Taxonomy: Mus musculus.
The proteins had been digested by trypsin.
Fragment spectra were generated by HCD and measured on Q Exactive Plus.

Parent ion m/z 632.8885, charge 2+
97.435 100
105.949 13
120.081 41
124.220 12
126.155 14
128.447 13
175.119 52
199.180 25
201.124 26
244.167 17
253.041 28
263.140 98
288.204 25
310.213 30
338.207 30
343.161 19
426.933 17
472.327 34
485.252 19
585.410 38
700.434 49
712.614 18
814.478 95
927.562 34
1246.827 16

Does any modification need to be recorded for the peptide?
Yep: cyclisation to pyroglutamate on the N-terminus.

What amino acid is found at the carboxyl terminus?
Arginine, written R.

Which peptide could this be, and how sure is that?
1. [Gln->pyro-Glu]-QLLLNDIALLR - almost certain

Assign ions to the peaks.
y1 (175.119) | y2 (288.204) | y4 (472.327) | y5 (585.410) | y6 (700.434) | y7 (814.478) | y8 (927.562) | b3 (338.207) | a3 (310.213) | int(LND) (343.161)

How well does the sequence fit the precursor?
Since the calculated m/z is 632.8848, the error works out to +5.8 ppm.

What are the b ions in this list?
b3.

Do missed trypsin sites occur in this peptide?
Zero missed sites.